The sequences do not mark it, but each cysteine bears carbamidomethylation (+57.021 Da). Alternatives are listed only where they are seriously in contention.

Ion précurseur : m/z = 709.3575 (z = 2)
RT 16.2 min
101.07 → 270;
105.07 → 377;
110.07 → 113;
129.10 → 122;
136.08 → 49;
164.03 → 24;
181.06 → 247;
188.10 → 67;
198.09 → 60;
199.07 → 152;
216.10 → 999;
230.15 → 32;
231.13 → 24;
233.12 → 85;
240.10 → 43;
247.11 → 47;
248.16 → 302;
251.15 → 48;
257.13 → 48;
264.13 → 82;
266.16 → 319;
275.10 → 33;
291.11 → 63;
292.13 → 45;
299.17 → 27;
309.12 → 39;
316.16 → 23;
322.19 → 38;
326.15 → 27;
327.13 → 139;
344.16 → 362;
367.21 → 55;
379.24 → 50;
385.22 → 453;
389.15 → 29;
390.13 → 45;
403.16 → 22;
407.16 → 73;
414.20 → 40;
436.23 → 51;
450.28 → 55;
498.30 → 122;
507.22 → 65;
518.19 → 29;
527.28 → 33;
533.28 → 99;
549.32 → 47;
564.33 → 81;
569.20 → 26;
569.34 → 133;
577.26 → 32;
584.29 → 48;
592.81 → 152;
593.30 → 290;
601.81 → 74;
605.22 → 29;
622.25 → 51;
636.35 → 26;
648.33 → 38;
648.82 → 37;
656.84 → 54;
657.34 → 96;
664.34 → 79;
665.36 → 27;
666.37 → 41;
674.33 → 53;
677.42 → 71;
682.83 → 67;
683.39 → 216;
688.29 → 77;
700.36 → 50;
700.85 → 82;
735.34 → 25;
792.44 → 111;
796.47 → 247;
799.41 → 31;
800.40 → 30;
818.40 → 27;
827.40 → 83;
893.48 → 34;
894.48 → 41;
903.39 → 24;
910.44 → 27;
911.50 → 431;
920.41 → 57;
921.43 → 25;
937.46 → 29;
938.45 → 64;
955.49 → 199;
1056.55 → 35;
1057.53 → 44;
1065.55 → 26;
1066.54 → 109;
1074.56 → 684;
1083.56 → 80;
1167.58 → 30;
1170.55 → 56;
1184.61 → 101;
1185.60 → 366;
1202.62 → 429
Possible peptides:
* SQQYDLNALHKT	0.99
Mods: none
Share of listed intensity explained: 72%
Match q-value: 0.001
Protein match: Semenogelin-1 (SEMG1, P04279)
Organism: Homo sapiens
Neutral mass: 1416.700 Da
Peptide ends: one end was not made by the enzyme
Stretches of unproven order: S1-Q2, K11-T12
Assignments: 101.07: Q immonium | 110.07: H immonium | 136.08: Y immonium | 188.10: a2 | 198.09: b2-18 | 199.07: b2-17 | 216.10: b2 | 230.15: y2-18 | 231.13: y2-17 | 248.16: y2 | 251.15: internal LH | 257.13: internal QQ | 264.13: internal QY-28 | 266.16: internal HK | 292.13: internal QY | 299.17: internal LNA | 316.16: a3 | 322.19: internal ALH | 326.15: b3-18 | 327.13: b3-17 | 344.16: b3 | 367.21: y3-18 | 379.24: internal LHK | 385.22: y3 | 407.16: internal QYD | 414.20: internal DLNA | 436.23: internal NALH | 450.28: internal ALHK | 498.30: y4 | 507.22: b4 | 569.34: y5 | 577.26: b10-17^2 | 592.81: y10-18^2 | 593.30: y10-17^2 | 601.81: y10^2 | 605.22: b5-17 | 622.25: b5 | 656.84: y11-18^2 | 683.39: y6 | 700.36: prec-18^2 | 700.85: prec-17^2 | 735.34: b6 | 796.47: y7 | 894.48: y8-17 | 903.39: b8-17 | 911.50: y8 | 920.41: b8 | 1056.55: y9-18 | 1057.53: y9-17 | 1074.56: y9 | 1170.55: b10 | 1184.61: y10-18 | 1185.60: y10-17 | 1202.62: y10

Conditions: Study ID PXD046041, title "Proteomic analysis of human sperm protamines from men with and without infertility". Sample origin: Homo sapiens. The study assesses protamine isoforms and post-translational modifications in human sperm to find how they differ in infertile men with reduced sperm motility or low sperm count. Sperm from fertile normozoospermic men, infertile asthenozoospermic men and infertile oligoasthenoteratozoospermic men were analysed by top-down and bottom-up LC-MS. These bottom-up runs digest gel-isolated protamine bands with trypsin, chymotrypsin or elastase. Protease for the digest: trypsin. Measurements were performed with Orbitrap Fusion Lumos as the instrument.